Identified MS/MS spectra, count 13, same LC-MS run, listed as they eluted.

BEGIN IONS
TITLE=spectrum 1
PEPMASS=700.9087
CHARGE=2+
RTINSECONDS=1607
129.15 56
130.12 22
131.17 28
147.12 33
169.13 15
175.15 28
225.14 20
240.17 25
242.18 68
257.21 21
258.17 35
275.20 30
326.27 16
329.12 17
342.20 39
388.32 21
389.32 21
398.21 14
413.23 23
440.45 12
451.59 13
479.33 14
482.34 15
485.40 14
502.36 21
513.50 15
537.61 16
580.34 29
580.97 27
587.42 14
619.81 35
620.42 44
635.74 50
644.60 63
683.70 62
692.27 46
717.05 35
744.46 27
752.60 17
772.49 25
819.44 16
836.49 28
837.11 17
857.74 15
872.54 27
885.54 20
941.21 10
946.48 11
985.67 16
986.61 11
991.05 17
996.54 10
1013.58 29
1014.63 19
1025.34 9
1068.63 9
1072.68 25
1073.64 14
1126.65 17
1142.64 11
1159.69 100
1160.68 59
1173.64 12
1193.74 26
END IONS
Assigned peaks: y1 at 147.12; y2 at 275.20; y3 at 388.32; y6 at 744.46; y7 at 872.54; y8 at 985.67; y9 at 1072.68; y10 at 1159.69; y10++ at 580.34; y11++ at 644.60; b2 at 242.18; b3 at 329.12; b7 at 772.49; b8 at 885.54; b9 at 1013.58; b10 at 1126.65; y1-H2O at 129.15; y2-H2O at 257.21; y2-NH3 at 258.17; y10-NH3 at 1142.64; b2-NH3 at 225.14; b4-H2O at 398.21; b9-NH3 at 996.54; p-H2O++ at 692.27; y8 iso1 at 986.61; b9 iso1 at 1014.63; y9 iso1 at 1073.64; y10 iso1 at 1160.68
Sequence: IQSSLKDLQLQK, confident, 99%
Modifications: none; Chemical formula: C61H109N17O20; From protein: Desmoplakin (Dsp, E9Q557); Position in protein: 1571-1582; Species: Mus musculus

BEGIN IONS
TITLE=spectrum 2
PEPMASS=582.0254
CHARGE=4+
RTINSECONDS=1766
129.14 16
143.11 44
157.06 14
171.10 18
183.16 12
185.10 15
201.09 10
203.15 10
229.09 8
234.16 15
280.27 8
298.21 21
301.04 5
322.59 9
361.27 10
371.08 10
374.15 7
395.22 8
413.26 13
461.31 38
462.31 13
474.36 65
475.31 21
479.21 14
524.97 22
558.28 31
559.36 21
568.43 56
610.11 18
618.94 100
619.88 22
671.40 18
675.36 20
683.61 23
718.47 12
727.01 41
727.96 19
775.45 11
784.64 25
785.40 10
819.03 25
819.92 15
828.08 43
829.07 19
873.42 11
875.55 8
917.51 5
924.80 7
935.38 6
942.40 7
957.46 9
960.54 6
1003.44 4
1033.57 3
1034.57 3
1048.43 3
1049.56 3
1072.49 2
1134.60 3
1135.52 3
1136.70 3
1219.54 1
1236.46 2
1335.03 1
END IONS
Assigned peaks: y2 at 234.16; y3 at 371.08; y9 at 1048.43; y9++ at 524.97; y10 at 1135.52; y10++ at 568.43; y11 at 1236.46; y11++ at 618.94; y11+++ at 413.26; y12++ at 683.61; y13++ at 727.01; y14++ at 784.64; y15++ at 828.08; b2 at 185.10; b3 at 298.21; b4 at 461.31; b5 at 558.28; b6 at 671.40; b8 at 873.42; y1-H2O at 129.14; y14-H2O++ at 775.45; y15-H2O++ at 819.03; y16-H2O++ at 875.55; b9-H2O at 942.40; a2 at 157.06; y6 or y13-NH3++ at 718.47; b4 iso1 at 462.31
Sequence: SPIYPLSDSETSACRYPSHSK, confident, 98%
Modifications: none; Chemical formula: C100H153N27O35S; From protein: DENN domain-containing protein 2B (Dennd2b, Q924W7); Position in protein: 42-62; Species: Mus musculus

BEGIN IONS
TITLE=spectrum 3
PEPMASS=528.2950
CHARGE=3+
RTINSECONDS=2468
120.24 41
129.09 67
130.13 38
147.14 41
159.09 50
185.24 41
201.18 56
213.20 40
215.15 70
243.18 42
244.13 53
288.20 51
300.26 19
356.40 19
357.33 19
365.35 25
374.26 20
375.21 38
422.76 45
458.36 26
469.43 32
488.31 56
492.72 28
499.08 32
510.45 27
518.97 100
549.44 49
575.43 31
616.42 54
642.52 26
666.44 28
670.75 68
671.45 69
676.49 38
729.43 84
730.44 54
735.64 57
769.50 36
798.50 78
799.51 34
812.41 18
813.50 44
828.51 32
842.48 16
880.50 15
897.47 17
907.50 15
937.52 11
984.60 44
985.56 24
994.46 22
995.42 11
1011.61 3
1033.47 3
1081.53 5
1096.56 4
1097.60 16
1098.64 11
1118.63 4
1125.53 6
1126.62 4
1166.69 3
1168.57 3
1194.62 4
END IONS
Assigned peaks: y1 at 147.14; y3 at 374.26; y7 at 798.50; y8 at 897.47; y9 at 984.60; y9++ at 492.72; y10 at 1097.60; y10++ at 549.44; y11++ at 642.52; y12++ at 670.75; y13++ at 735.64; b2 at 243.18; b9++ at 499.08; y1-H2O at 129.09; y3-H2O at 356.40; y3-NH3 at 357.33; y8-NH3 at 880.50; a2 at 215.15; a4 at 458.36; imm(W) at 159.09; y7 iso1 at 799.51; y9 iso1 at 985.56; y10 iso1 at 1098.64
Sequence: IEGWLSVPNRGNIK, confident, 99%
Modifications: none; Chemical formula: C71H115N21O20; From protein: Rho-associated protein kinase 1 (Rock1, P70335); Position in protein: 1121-1134; Species: Mus musculus

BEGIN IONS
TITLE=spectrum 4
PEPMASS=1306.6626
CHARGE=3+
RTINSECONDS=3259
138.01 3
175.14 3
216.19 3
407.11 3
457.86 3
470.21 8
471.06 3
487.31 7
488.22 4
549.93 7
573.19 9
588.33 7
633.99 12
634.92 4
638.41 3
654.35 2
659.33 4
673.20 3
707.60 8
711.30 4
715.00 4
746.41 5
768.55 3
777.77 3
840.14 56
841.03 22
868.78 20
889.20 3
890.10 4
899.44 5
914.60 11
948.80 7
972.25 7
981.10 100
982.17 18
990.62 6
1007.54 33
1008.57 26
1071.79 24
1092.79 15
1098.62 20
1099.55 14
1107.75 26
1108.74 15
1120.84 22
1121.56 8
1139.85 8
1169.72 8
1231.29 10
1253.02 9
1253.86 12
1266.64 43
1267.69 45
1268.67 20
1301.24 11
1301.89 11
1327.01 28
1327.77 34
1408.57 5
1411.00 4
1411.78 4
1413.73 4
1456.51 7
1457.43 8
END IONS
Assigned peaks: y1 at 175.14; y4 at 487.31; y5 at 588.33; y6 at 659.33; y7 at 746.41; y9 at 914.60; y9++ at 457.86; y11 at 1098.62; y11++ at 549.93; y12 at 1169.72; y13 at 1266.64; y13++ at 633.99; y14 at 1413.73; y14++ at 707.60; y17++ at 840.14; y18++ at 868.78; y24++ at 1139.85; y31++ at 1456.51; b5 at 573.19; b9 at 1007.54; b19++ at 948.80; b23++ at 1120.84; b26++ at 1253.02; b27++ at 1327.01; b29++ at 1411.00; y4-NH3 at 470.21; y28-H2O++ at 1301.89; b9 iso1 at 1008.57; y11 iso1 at 1099.55
Sequence: VESKEPSLHPPPSPGTPSATSVGPPAFPAPSPASATPSQR, probable, 90%
Modifications: none; Chemical formula: C173H269N47O57; From protein: Taperin (Tprn, A2AI08); Position in protein: 285-324; Species: Mus musculus

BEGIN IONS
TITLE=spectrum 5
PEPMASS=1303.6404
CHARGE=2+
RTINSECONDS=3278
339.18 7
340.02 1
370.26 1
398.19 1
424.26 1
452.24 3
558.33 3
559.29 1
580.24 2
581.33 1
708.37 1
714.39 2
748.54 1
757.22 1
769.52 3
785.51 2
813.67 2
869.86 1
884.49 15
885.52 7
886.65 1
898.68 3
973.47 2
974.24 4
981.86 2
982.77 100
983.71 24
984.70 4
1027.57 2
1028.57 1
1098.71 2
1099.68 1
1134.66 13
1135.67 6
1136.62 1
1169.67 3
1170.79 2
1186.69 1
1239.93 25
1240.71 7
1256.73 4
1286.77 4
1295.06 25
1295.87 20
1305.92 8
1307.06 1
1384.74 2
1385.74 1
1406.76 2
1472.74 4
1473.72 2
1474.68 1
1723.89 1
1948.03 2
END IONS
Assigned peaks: y10 at 1134.66; b6 at 769.52; b7 at 884.49; b11 at 1286.77; b13 at 1472.74; b7 iso1 at 885.52; y10 iso1 at 1135.67; b13 iso1 at 1473.72
Sequence: LQRELEDATETADAMNREVSSLK, probable, 90%
Modifications: none; Chemical formula: C106H180N32O42S; From protein: Myosin-9 (Myh9, Q8VDD5); Position in protein: 1896-1918; Species: Mus musculus

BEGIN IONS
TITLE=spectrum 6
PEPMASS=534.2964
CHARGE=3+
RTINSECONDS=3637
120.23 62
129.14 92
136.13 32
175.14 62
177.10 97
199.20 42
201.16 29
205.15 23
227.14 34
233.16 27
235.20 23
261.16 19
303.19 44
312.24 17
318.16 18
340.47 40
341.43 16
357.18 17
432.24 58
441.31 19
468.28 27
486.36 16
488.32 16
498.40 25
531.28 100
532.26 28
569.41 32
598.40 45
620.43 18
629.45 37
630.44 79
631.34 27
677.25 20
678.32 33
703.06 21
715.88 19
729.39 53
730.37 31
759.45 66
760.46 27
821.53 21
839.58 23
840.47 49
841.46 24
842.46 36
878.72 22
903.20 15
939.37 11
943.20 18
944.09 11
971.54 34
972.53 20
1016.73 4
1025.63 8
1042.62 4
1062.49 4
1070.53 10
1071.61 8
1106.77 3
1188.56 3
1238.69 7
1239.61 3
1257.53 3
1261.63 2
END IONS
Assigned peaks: y1 at 175.14; y2 at 303.19; y3 at 432.24; y4 at 531.28; y5 at 630.44; y6 at 759.45; b4++ at 235.20; b5 at 598.40; b6 at 729.39; b7 at 842.46; b8 at 971.54; b8++ at 486.36; b9 at 1070.53; a4 at 441.31; a9 at 1042.62; y4 iso1 at 532.26; y5 iso1 at 631.34; b6 iso1 at 730.37; y6 iso1 at 760.46; b8 iso1 at 972.53; b9 iso1 at 1071.61
Sequence: KILNEMLEVVEQR, confident, 99%
Modifications: none; Chemical formula: C69H121N19O22S; From protein: [F-actin]-monooxygenase MICAL3 (Mical3, Q8CJ19); Position in protein: 1946-1958; Species: Mus musculus

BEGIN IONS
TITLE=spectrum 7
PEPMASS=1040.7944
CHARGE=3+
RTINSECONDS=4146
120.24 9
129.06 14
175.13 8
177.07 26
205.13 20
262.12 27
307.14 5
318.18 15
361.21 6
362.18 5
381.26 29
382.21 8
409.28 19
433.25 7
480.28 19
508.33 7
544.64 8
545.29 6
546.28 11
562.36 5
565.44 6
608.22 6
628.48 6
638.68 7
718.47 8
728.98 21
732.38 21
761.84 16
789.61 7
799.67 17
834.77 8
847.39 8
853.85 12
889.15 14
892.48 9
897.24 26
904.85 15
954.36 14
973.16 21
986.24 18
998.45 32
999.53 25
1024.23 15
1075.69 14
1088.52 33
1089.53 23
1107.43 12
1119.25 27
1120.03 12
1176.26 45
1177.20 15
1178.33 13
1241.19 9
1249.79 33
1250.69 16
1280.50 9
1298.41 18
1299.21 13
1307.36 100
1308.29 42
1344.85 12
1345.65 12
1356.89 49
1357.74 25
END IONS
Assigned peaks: y3 at 318.18; y4 at 433.25; y5 at 546.28; y7 at 732.38; y8 at 847.39; y10 at 1107.43; y13++ at 718.47; y15++ at 789.61; y16++ at 853.85; y17++ at 889.15; y20++ at 1075.69; y21++ at 1119.25; y22++ at 1176.26; y23++ at 1249.79; y24++ at 1307.36; y25++ at 1356.89; y25+++ at 904.85; y27+++ at 973.16; b2 at 205.13; b3 at 262.12; b4 at 409.28; b5 at 508.33; b25++ at 1344.85; y1-H2O at 129.06; b19-H2O++ at 998.45; a2 at 177.07; a4 at 381.26; a5 at 480.28; b27+++ or b9-NH3 at 954.36; imm(F) at 120.24
Sequence: GFGFVDFNSEEDAKAAKEAMEDGEIDGNK, confident, 99%
Modifications: none; Chemical formula: C133H198N34O51S; From protein: Nucleolin (Ncl, P09405); Position in protein: 608-636; Species: Mus musculus

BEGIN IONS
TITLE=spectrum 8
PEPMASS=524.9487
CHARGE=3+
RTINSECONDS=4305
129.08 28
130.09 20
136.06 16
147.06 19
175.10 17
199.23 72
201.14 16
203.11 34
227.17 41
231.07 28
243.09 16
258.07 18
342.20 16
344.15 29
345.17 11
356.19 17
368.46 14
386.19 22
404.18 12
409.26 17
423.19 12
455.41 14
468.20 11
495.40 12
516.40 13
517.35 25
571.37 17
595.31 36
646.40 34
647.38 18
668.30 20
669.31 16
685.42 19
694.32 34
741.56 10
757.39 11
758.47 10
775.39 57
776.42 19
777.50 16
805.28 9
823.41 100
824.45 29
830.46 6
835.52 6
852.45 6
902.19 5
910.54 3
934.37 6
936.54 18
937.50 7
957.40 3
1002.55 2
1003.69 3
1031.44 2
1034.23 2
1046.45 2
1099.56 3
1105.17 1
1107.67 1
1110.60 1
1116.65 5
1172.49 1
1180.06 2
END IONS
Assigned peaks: y1 at 147.06; y3 at 404.18; y4 at 517.35; y5 at 646.40; y6 at 775.39; y8 at 1002.55; y9 at 1116.65; b2 at 231.07; b3 at 344.15; b5 at 571.37; b6 at 685.42; y1-H2O at 129.08; y2-NH3 at 258.07; y3-H2O at 386.19; y6-H2O at 757.39; y9-NH3 at 1099.56; b8-NH3 at 910.54; b8-H2O++ at 455.41; a2 at 203.11; y5 iso1 at 647.38; y6 iso1 at 776.42
Sequence: MVILNNLEELEQK, confident, 99%
Modifications: none; Chemical formula: C68H117N17O23S; From protein: Pleckstrin homology-like domain family B member 2 (Phldb2, Q8K1N2); Position in protein: 591-603; Species: Mus musculus

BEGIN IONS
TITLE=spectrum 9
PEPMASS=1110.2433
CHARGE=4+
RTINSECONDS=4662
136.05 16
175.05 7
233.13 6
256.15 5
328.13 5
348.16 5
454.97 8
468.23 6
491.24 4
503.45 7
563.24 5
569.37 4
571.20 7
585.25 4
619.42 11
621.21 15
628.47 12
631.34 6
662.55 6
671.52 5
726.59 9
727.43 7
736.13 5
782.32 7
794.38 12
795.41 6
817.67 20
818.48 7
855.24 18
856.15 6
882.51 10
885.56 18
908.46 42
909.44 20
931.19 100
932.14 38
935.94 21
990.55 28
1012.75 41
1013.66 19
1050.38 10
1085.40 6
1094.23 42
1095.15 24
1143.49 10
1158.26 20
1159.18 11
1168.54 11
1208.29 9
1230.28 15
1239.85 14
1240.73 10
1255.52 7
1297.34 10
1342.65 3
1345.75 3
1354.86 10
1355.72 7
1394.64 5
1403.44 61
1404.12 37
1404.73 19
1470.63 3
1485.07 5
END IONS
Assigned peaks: y1 at 175.05; y5 at 621.21; y16++ at 882.51; y17++ at 931.19; y18++ at 1012.75; y19++ at 1094.23; y20++ at 1158.26; y21++ at 1239.85; y22++ at 1297.34; y23++ at 1354.86; y24++ at 1403.44; y24+++ at 935.94; y25+++ at 990.55; b2 at 256.15; b4 at 468.23; b5 at 631.34; b6 at 794.38; b7 at 908.46; b7++ at 454.97; b8++ at 503.45; b9 at 1168.54; b10 at 1255.52; b10++ at 628.47; b11 at 1342.65; b12 at 1470.63; b12++ at 736.13; b13++ at 817.67; b19++ at 1208.29; y23-H2O++ at 1345.75; imm(Y) at 136.05; b6 iso1 at 795.41; b7 iso1 at 909.44
Sequence: RVPDYYNPYSSQYPDDYQYYPPGVRPDSICSMPAYDR, confident, 98%
Modifications: none; Chemical formula: C200H277N49O63S2; From protein: Pleckstrin homology domain-containing family A member 6 (Plekha6, Q7TQG1); Position in protein: 346-382; Species: Mus musculus

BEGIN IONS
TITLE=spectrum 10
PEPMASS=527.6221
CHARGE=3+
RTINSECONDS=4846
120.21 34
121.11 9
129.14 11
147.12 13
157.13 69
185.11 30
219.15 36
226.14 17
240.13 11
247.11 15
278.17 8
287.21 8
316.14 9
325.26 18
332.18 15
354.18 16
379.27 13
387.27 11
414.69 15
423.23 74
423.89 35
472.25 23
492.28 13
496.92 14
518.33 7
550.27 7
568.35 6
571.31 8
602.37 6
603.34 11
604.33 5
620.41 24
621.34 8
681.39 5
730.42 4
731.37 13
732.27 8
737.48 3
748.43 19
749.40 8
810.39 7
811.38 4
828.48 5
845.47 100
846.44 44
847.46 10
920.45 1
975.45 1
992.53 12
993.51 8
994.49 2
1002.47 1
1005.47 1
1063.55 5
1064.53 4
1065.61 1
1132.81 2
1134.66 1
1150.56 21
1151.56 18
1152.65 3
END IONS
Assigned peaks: y1 at 147.12; y2 at 278.17; y3 at 379.27; y4 at 492.28; y4++ at 247.11; y5 at 620.41; y6 at 748.43; y7 at 845.47; y7++ at 423.23; y8 at 992.53; y8++ at 496.92; y9 at 1063.55; y10 at 1150.56; b2 at 185.11; b3 at 332.18; b5 at 518.33; y1-H2O at 129.14; y5-NH3 at 603.34; y6-H2O at 730.42; y6-NH3 at 731.37; y7-NH3 at 828.48; b6-H2O at 571.31; b9-H2O++ at 472.25; a2 at 157.13; y7-NH3++ or y7-H2O++ at 414.69; imm(F) at 120.21; y5-NH3 iso1 at 604.33; y5 iso1 at 621.34; y6-NH3 iso1 at 732.27; y6 iso1 at 749.40; y7 iso1 at 846.44; y8 iso1 at 993.51; y9 iso1 at 1064.53; y10 iso1 at 1151.56
Sequence: ALFVSAFPQQLTMK, confident, 99%
Modifications: none; Chemical formula: C74H117N17O19S

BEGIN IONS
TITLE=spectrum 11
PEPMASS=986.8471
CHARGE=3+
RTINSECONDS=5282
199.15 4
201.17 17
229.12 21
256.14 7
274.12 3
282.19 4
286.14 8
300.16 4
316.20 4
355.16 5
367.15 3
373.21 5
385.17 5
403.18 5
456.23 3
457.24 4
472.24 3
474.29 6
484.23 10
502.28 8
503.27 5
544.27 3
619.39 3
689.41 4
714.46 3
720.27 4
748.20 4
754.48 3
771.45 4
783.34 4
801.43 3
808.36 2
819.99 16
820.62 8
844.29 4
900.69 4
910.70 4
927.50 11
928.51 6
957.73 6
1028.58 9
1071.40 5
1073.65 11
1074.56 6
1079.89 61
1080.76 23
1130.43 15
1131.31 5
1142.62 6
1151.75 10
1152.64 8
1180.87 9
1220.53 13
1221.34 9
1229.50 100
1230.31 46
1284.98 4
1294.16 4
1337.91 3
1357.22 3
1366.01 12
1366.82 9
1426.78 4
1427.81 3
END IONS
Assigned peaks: y6 at 689.41; y9 at 1028.58; y10 at 1142.62; y13 at 1426.78; y19++ at 1079.89; y20++ at 1130.43; y21++ at 1180.87; y22++ at 1229.50; y22+++ at 819.99; y25++ at 1366.01; b2 at 229.12; b3 at 286.14; b4 at 373.21; b5 at 502.28; b8 at 801.43; b4-H2O at 355.16; b5-H2O at 484.23; b8-H2O at 783.34; a2 at 201.17; y13 iso1 at 1427.81
Sequence: VEGSEPTTPFNLFIGNLNPNKSVNELK, confident, 99%
Modifications: none; Chemical formula: C132H208N34O43; From protein: Nucleolin (Ncl, P09405); Position in protein: 300-326; Species: Mus musculus

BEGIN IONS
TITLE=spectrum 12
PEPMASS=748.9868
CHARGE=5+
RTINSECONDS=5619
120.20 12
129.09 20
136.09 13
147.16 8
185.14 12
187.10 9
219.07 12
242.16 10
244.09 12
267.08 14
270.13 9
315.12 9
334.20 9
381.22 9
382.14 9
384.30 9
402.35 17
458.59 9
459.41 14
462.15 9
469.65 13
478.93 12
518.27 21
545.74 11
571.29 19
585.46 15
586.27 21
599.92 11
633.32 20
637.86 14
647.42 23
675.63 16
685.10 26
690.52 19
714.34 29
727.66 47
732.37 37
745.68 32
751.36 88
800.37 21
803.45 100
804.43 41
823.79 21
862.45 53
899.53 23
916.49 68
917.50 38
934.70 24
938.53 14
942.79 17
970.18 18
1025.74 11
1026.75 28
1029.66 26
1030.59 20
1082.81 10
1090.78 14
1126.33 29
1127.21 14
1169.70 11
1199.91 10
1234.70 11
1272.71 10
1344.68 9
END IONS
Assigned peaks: y1 at 147.16; y3 at 381.22; y4 at 518.27; y5 at 633.32; y6 at 732.37; y7 at 803.45; y7++ at 402.35; y8 at 916.49; y11 at 1272.71; b2 at 267.08; b3 at 382.14; b8++ at 478.93; b10++ at 585.46; b16++ at 934.70; b17++ at 970.18; b18++ at 1026.75; b19++ at 1090.78; b19+++ at 727.66; b20++ at 1126.33; b20+++ at 751.36; b21++ at 1199.91; b21+++ at 800.37; b23+++ at 862.45; b25+++ at 942.79; y1-H2O at 129.09; b8-H2O at 938.53; y9 or y19++ at 1029.66; p-H2O^5 at 745.68; imm(F) at 120.20; imm(Y) at 136.09; y7 iso1 at 804.43; y8 iso1 at 917.50
Sequence: HEDFDKAINVQEEKIAALQAFADQLIAVDHYAK, confident, 99%
Modifications: none; Chemical formula: C168H258N44O53; From protein: Spectrin alpha chain, non-erythrocytic 1 (Sptan1, P16546); Position in protein: 1487-1519; Species: Mus musculus

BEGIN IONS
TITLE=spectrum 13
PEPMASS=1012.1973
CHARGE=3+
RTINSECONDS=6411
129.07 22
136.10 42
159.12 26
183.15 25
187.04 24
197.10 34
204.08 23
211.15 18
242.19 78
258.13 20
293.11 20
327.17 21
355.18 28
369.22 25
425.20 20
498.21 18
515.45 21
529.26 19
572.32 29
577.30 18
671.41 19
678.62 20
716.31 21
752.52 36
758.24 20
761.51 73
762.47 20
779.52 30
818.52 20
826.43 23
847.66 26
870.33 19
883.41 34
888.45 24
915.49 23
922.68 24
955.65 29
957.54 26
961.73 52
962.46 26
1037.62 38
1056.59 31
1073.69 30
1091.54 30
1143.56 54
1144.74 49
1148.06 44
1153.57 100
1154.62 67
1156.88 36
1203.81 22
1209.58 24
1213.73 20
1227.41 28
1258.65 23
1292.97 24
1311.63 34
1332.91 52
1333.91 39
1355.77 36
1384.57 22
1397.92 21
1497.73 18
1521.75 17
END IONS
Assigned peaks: y6 at 671.41; y10 at 1143.56; y10++ at 572.32; y11 at 1258.65; y12 at 1355.77; y12++ at 678.62; y16++ at 847.66; y21++ at 1091.54; y22++ at 1148.06; b2 at 242.19; y1-H2O at 129.07; a8 at 826.43; y10 iso1 at 1144.74
Sequence: LQAGEELLLCLGTPGAIPDLEDDPSRLAK, probable, 90%
Modifications: none; Chemical formula: C132H220N34O45S

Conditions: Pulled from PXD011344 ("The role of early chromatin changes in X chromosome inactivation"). The sample is from Mus musculus. Conditions of this sample: strain: TX1072 female embryonic stem cell line or derived clone; material: embryonic stem cell nuclear extract; extract: anti-FLAG immunoprecipitation, on-bead digest. Digestion protease: trypsin. Instrument and fragmentation method: Orbitrap Fusion, HCD. Fragment masses are of low resolution, good to about 0.5 m/z.